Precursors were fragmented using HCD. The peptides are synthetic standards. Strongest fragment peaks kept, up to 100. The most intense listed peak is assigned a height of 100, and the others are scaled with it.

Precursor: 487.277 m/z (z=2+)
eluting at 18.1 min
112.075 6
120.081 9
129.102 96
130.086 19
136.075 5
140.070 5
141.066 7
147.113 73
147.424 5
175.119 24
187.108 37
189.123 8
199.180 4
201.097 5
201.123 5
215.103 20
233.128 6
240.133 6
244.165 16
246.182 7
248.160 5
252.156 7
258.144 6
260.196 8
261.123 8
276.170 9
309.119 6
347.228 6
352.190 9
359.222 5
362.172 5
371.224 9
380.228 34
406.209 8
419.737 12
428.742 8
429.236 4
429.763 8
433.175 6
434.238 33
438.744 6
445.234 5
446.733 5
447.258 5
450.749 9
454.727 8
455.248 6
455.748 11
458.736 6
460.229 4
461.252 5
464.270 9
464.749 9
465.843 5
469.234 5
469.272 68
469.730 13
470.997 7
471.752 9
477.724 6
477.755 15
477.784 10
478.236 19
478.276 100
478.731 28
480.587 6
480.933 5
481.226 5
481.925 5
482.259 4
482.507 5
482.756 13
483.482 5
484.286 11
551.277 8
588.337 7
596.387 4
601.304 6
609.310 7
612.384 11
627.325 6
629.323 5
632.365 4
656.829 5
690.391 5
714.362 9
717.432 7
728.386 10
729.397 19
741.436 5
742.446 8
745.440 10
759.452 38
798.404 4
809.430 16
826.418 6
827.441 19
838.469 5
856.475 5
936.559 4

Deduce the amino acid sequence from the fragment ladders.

In neutral form, the 2+ precursor at m/z 487.277 has a mass of 972.539 Da.

y ladder, starting at 19.018 for water plus a proton, read from the C-terminus:
y1 147.113: +128.095 = K
y2 246.182: +99.069 = V
y3 347.228: +101.046 = T
y4 484.286: +137.058 = H
y5 612.384: +128.098 = K
y6 759.452: +147.068 = F
Remainder from the last y ion to MH+: 214.09 = a gap (could be D + V, in either order)

The b-ion series, read from the N-terminus, with a start of 1.007 (one proton):
b2 215.103: +214.096 = a gap (could be D + V, in either order)
b3 362.172: +147.069 = F
b5 627.325: +265.153 = a gap (could be H + K, in either order)
b7 827.441: +200.116 = a gap (could be L/I + S, or T + V, in either order)
Delta (MH+ - H2O - last b): 128.10 = K

Sequence with mass gaps: (214.096 Da)FKHTVK.

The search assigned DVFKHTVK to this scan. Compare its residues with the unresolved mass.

- DV: calculated 214.095, observed 214.096
Whole peptide: calculated 972.539 Da, measured 972.539.

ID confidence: almost certain
Annotated peaks:
120.081: F immonium
129.102: y1-H2O
130.086: y1-NH3
147.113: y1
187.108: a2
215.103: b2
246.182: y2
347.228: y3
362.172: b3
371.224: y6-H2O^2
380.228: y6^2
429.763: y7^2
478.276: p-H2O^2
484.286: y4
609.310: b5-H2O
612.384: y5
627.325: b5
741.436: y6-H2O
759.452: y6
809.430: b7-H2O
827.441: b7